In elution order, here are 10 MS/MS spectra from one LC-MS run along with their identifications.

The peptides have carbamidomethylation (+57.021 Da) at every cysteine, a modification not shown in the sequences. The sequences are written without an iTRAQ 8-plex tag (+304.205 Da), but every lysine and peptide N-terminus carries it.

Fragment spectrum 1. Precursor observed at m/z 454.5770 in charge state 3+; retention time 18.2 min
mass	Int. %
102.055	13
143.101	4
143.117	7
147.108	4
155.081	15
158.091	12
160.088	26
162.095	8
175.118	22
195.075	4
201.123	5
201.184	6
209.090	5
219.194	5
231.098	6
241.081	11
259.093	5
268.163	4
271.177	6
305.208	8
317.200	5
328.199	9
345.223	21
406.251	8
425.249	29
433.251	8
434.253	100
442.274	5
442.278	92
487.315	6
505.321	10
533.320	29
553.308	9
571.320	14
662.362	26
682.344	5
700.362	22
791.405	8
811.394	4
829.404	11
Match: EVEEEPGLR - 99%
Explained peaks: 434.25 -> b1, 442.28 -> y4, 425.25 -> y4-NH3, 533.32 -> b2, 662.36 -> b3, 175.12 -> y1, 700.36 -> y6, 345.22 -> y3, 155.08 -> internal-PG, 571.32 -> y5, 102.06 -> E immonium, 158.09 -> y1-NH3, 241.08 -> internal-EE-H2O, 829.40 -> y7, 505.32 -> a2, 553.31 -> y5-H2O, 328.20 -> y3-NH3, 791.41 -> b4, 231.10 -> internal-EE-CO, 271.18 -> y2-NH3, 259.09 -> internal-EE, 682.34 -> y6-H2O, 268.16 -> internal-PGL, 811.39 -> y7-H2O

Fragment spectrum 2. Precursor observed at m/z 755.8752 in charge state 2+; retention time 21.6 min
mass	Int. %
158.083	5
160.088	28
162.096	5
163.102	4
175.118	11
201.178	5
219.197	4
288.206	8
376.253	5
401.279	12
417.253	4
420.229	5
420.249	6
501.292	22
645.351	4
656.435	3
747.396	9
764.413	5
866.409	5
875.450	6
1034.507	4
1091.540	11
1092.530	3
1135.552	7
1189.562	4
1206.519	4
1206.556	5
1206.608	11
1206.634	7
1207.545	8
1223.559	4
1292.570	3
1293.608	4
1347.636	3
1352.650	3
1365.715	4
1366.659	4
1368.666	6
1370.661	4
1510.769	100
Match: DSETEVEELR - 99%
Explained peaks: 1510.77 -> p, 1091.54 -> y9, 175.12 -> y1, 288.21 -> y2, 875.45 -> y7, 866.41 -> b5, 1223.56 -> b8, 645.35 -> y5, 417.25 -> y3

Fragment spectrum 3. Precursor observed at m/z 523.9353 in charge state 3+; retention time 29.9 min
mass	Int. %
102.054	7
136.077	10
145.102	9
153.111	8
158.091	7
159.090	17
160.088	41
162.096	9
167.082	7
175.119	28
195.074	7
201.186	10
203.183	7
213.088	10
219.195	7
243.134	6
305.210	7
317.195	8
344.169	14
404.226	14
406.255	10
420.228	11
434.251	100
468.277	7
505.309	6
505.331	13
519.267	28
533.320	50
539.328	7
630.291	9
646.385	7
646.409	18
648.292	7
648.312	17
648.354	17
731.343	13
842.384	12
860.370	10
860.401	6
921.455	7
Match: EVLEM[Oxidation]ESAWR - 99%
Explained peaks: 434.25 -> b1, 533.32 -> b2, 175.12 -> y1, 519.27 -> y4, 646.41 -> b3, 648.31 -> y5, 159.09 -> W immonium, 344.17 -> y2-NH3, 505.33 -> a2, 731.34 -> y6-CH4SO, 406.26 -> a1, 630.29 -> y5-H2O, 102.05 -> E immonium, 158.09 -> y1-NH3, 243.13 -> internal-LE

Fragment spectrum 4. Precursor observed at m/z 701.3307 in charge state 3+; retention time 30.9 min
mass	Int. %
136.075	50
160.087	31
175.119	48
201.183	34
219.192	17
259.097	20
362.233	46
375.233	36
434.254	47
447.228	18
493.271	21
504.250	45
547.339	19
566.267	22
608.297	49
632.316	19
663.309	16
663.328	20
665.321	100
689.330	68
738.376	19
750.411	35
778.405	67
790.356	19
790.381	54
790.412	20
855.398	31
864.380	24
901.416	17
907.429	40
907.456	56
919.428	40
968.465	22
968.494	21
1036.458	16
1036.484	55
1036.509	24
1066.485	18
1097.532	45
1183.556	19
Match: GMDGIEEFETGQGGSQR - 99%
Explained peaks: 665.32 -> b4, 689.33 -> y7, 778.41 -> b5, 907.46 -> b6, 1036.48 -> b7, 790.38 -> y8, 608.30 -> b3, 175.12 -> y1, 362.23 -> b1, 504.25 -> y5, 919.43 -> y9, 750.41 -> a5, 493.27 -> b2, 1183.56 -> b8, 632.32 -> y6, 447.23 -> y4, 1066.49 -> y10, 901.42 -> y9-H2O

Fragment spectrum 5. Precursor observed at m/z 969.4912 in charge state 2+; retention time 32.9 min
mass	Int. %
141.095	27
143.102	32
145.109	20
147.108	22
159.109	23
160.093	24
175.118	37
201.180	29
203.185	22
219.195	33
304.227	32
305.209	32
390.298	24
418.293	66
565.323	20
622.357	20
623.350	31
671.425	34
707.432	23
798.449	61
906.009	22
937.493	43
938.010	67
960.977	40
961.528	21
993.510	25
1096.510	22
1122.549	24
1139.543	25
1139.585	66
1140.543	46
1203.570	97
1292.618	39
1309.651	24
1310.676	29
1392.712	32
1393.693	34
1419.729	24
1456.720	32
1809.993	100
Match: IM[Oxidation]GIPEDEQM[Oxidation]GLLR - 90%
Explained peaks: 1203.57 -> y10, 418.29 -> b1, 937.49 -> p-CH4SO++, 960.98 -> p-NH3++, 175.12 -> y1, 305.21 -> tag ion, 390.30 -> a1, 961.53 -> b6, 565.32 -> b2, 622.36 -> b3

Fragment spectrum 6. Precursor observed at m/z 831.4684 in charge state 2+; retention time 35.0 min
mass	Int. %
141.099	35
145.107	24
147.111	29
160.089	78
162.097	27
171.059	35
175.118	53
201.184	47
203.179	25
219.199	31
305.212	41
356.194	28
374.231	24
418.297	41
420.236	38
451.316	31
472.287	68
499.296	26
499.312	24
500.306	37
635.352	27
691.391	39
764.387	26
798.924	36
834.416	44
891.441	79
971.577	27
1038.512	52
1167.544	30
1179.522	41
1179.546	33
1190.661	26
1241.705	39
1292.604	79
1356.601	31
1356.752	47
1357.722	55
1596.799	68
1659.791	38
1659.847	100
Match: SLADLTAVDVPTR - 90%
Explained peaks: 472.29 -> y4, 175.12 -> y1, 305.21 -> tag ion, 691.39 -> b4, 356.19 -> y3-NH3, 1190.66 -> b9

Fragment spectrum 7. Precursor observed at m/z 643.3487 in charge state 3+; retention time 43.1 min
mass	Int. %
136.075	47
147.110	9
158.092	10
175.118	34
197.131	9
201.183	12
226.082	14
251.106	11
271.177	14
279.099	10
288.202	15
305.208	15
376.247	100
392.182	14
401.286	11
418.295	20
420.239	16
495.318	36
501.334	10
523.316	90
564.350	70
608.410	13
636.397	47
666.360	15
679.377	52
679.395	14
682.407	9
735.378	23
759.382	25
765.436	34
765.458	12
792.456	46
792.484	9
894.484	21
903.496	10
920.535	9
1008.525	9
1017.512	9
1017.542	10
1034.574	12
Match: AFLEENQLDYIIR - 99%
Explained peaks: 376.25 -> b1, 523.32 -> b2, 564.35 -> y4, 679.38 -> y5, 136.08 -> Y immonium, 636.40 -> b3, 792.46 -> y6, 495.32 -> a2, 175.12 -> y1, 765.44 -> b4, 894.48 -> b5, 288.20 -> y2, 392.18 -> internal-LDY, 271.18 -> y2-NH3, 608.41 -> a3, 1034.57 -> y8, 401.29 -> y3, 158.09 -> y1-NH3, 279.10 -> internal-DY, 1017.54 -> y8-NH3, 903.50 -> y7-NH3, 1008.53 -> b6

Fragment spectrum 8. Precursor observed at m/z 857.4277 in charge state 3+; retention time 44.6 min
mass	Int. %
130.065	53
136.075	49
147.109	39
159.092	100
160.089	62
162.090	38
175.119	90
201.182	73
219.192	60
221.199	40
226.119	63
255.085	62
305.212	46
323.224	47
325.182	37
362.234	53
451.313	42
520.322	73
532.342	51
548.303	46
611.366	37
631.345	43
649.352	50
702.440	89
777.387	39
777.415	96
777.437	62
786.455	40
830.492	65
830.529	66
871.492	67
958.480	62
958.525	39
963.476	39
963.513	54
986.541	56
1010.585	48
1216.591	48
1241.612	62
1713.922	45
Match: GWTQWYDLTEDGTRPQVIT - 90%
Explained peaks: 159.09 -> W immonium, 777.42 -> b4, 520.32 -> a2, 871.49 -> y8, 1241.61 -> b7, 986.54 -> y9, 963.51 -> b5, 362.23 -> b1, 649.35 -> b3, 136.08 -> Y immonium, 305.21 -> tag ion, 548.30 -> b2, 631.35 -> b3-H2O

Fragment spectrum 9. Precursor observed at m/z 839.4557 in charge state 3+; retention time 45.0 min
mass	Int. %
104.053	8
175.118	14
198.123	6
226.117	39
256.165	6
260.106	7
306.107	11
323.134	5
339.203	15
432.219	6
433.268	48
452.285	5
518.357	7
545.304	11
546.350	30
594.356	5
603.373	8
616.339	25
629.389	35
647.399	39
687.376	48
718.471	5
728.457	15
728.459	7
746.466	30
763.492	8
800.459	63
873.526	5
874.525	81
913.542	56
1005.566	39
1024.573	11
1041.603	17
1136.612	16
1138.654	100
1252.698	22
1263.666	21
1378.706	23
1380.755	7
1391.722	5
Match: QLTVQMMQNPQILAALQER - 99%
Explained peaks: 1138.65 -> y10, 874.53 -> b5, 800.46 -> y7, 913.54 -> y8, 433.27 -> b1, 687.38 -> y6, 1005.57 -> b6, 647.40 -> b3, 226.12 -> internal-PQ, 629.39 -> b3-H2O, 546.35 -> b2, 746.47 -> b4, 616.34 -> y5, 1378.71 -> b9, 1252.70 -> y11, 1041.60 -> y9, 1136.61 -> b7, 339.20 -> internal-PQI, 175.12 -> y1, 545.30 -> y4, 1024.57 -> y9-NH3, 104.05 -> M immonium, 260.11 -> internal-QM, 728.46 -> b4-H2O, 518.36 -> a2, 1380.76 -> y12, 432.22 -> y3, 198.12 -> internal-PQ-CO, 256.17 -> internal-LAA, 718.47 -> a4, 594.36 -> internal-PQILAA, 452.29 -> internal-PQIL

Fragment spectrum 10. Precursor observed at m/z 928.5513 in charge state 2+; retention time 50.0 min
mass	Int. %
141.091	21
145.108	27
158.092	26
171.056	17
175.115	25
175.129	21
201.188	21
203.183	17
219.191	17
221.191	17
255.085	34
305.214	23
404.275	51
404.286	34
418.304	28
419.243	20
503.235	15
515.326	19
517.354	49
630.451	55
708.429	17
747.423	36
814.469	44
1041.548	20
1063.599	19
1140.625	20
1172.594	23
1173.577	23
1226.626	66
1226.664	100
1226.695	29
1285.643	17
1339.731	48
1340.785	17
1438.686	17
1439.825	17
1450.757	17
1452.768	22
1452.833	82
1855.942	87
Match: VLLPVWEAEGLGLR - 90%
Explained peaks: 1226.66 -> y11, 1452.83 -> y13, 630.45 -> b3, 1339.73 -> y12, 404.29 -> b1, 158.09 -> y1-NH3, 305.21 -> tag ion, 515.33 -> y5

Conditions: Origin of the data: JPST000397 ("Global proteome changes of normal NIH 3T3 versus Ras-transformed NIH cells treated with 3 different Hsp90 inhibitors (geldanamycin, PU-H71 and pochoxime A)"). Sample source (organism): Mus musculus. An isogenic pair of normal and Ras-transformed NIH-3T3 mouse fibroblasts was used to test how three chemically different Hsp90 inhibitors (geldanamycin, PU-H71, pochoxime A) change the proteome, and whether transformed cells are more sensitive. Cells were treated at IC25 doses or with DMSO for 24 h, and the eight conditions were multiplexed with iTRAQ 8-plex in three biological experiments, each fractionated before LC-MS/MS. Sample details: material: cultured fibroblast cells; time: 24 h treatment; medium: DMEM with 10% fetal bovine serum; mixed in run: normal NIH-3T3 and Ras-transformed NIH-3T3 cells treated with vehicle (DMSO), geldanamycin, PU-H71 or pochoxime A. The proteins underwent trypsin digestion. The mass spectrometer was TripleTOF 5600.